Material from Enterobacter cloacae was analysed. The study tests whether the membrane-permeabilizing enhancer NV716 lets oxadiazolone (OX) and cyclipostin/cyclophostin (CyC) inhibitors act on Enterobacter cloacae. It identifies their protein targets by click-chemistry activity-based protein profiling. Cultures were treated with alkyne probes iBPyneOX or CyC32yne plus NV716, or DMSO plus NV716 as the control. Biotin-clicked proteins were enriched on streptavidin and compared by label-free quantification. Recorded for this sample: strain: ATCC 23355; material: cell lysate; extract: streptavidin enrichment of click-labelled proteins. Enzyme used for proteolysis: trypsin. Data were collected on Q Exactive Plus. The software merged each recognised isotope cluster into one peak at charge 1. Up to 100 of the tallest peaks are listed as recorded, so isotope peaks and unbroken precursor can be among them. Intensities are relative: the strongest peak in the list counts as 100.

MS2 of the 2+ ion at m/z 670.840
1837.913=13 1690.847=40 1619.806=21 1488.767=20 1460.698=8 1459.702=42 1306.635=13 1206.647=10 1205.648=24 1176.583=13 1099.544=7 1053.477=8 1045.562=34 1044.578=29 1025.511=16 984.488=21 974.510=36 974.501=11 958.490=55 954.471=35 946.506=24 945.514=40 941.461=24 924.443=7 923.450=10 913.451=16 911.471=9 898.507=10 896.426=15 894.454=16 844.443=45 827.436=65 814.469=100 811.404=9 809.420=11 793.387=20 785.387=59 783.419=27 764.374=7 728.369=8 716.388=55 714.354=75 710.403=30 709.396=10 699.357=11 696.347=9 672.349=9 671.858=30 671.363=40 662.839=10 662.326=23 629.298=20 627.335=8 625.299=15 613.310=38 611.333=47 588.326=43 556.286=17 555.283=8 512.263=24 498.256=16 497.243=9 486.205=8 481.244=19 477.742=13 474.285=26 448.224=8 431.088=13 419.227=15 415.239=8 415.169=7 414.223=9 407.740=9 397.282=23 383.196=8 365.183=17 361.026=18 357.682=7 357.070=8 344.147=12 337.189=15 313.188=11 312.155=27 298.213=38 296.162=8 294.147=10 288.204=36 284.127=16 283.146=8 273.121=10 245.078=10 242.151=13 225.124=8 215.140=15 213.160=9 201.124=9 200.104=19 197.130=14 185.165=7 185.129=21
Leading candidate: (pyro)-QLSANQQNWLR
Reliability: 99%
Modifications: cyclisation to pyroglutamate on the N-terminus; Formula: C58H89N19O18; Monoisotopic mass: 1339.6633 Da; Measured neutral mass: 1339.665 Da
Assigned peaks:
716.388: y5
958.490: y7
844.443: y6
588.326: y4
288.204: y2
312.155: b3
474.285: y3
941.461: y7-NH3
662.326: precursor-NH3++
365.183: b4-H2O
625.299: b6
197.130: a2
699.357: y5-NH3
273.121: int(SAN)
294.147: b3-H2O
497.243: b5
1053.477: b9
383.196: b4
225.124: b2
1099.544: y9-NH3